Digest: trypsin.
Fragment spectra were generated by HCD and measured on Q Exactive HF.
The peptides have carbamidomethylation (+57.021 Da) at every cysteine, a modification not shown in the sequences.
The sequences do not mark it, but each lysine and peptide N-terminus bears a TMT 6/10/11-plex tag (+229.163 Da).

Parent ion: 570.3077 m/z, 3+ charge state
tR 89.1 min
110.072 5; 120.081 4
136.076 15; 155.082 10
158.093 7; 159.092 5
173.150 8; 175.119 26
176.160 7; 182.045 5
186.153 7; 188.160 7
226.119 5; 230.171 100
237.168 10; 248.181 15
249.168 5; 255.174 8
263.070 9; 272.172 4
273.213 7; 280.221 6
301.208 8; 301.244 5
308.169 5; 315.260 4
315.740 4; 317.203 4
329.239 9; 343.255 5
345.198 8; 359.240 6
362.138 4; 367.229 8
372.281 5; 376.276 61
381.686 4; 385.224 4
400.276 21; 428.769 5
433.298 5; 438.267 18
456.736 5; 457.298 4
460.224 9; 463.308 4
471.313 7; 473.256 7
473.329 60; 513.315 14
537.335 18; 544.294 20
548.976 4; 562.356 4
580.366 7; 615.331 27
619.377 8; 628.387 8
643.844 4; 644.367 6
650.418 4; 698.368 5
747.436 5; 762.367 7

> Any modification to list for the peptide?
Yes (oxidation on M5 and oxidation on M8).

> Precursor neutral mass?
It is 1707.901 Da, since (m/z − 1.00728) × 3 gives that value.

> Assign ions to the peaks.
376.28 is y1 +K, 473.33 is y2 +P, 237.17 is y2++, 367.23 is y4++ +M[+15.9949]L, 345.20 is b1 +D, 473.26 is b2 +Q, 544.29 is b3 +A, 615.33 is b4 +A, 762.37 is b5 +M[+15.9949], 698.37 is b5-CH4SO, 317.20 is a1, 548.98 is precursor-CH4SO+++, 362.14 is int(M[+15.9949]VD), 230.17 is cleaved tag

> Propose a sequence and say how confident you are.
DQAAM[+15.9949]VDM[+15.9949]LPK [very high]

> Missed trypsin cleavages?
No missed sites.